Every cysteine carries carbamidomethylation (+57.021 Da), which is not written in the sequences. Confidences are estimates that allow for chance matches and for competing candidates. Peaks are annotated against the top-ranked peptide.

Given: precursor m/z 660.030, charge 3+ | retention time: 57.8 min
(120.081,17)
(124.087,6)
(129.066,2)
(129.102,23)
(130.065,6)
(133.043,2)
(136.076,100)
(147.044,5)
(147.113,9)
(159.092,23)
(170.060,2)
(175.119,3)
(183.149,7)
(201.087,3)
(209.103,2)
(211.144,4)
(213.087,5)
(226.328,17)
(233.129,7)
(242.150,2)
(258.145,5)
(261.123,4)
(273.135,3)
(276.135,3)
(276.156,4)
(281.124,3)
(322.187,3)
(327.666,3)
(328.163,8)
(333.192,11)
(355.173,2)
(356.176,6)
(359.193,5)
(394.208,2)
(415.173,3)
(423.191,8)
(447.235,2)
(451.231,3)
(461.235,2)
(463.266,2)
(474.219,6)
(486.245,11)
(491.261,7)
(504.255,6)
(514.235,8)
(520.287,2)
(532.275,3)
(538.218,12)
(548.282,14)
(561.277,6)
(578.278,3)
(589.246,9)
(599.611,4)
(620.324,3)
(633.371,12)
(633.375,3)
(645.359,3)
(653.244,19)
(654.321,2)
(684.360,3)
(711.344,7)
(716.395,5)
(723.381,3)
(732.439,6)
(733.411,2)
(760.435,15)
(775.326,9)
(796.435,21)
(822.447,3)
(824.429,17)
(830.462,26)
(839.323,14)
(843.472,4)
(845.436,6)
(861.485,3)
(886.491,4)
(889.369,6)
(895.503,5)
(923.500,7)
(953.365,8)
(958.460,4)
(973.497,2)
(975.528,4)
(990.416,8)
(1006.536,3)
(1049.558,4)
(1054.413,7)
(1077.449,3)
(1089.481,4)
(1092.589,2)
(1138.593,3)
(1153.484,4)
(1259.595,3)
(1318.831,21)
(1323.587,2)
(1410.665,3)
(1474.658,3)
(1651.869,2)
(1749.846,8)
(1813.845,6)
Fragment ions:
y1-H2O 129.102
imm. Y 136.076
y1 147.113
y2-H2O 258.145
b2 276.135
y2 276.156
internal TDKE 474.219
y5 620.324
internal PLTDKE 684.360
y6 733.411
y7 830.462
y15-NH3++ 843.472
b8 886.491
b9 1049.558
y9 1092.589
Call: M(+15.99)KPLMGVIYVPLTDKEK 0.85; else MKPLM(+15.99)GVIYVPLTDKEK 0.15
Molecular formula: C90H152N20O25S2 | Theoretical neutral mass: 1977.0679 Da | Organism: Rattus norvegicus | Residues whose order the peaks leave open: M1-K2, P3-I8, T13-K15
Probable second peptide in the scan: YPIEHGIITNWDDM(+15.99)EK [z=3] - b2 261.123, y3 423.191, y4 538.218, y5 653.244, y6 839.323, b8 923.500, y7 953.365, y8 1054.413, b10 1138.593, y12 1474.658, y15 1813.845

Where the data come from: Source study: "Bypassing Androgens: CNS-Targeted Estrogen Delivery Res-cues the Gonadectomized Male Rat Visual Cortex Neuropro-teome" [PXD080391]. The analysed material came from Rattus norvegicus. Sample details: strain: Brown Norway; material: visual cortex. Digestion of the proteins employed trypsin. Measured on Orbitrap Exploris 480.